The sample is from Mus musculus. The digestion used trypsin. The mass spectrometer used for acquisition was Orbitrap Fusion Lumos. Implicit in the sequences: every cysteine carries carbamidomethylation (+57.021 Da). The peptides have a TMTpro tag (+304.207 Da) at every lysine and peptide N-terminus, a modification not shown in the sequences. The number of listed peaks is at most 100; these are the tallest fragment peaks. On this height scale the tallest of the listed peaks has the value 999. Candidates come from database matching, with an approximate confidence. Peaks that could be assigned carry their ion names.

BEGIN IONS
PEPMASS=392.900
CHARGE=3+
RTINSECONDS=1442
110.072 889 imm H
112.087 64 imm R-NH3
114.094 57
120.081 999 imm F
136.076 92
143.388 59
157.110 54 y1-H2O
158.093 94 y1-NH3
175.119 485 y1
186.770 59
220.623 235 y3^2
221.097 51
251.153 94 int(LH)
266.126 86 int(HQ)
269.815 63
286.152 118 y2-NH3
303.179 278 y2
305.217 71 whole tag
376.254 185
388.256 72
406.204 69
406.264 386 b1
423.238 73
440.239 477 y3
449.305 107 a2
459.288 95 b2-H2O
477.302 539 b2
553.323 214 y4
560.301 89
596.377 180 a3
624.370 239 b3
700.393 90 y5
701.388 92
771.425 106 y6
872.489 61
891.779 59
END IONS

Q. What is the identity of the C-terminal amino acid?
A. Arginine, written R.

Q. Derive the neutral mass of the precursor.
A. 1175.678 Da, obtained as 3 × (m/z − 1.00728).

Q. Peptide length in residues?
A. 7 residues.

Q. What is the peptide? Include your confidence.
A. TAFLHQR - almost certain

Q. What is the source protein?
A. Alpha-N-acetylneuraminate alpha-2,8-sialyltransferase ST8SIA3 (St8sia3, Q64689), residues 95 to 101.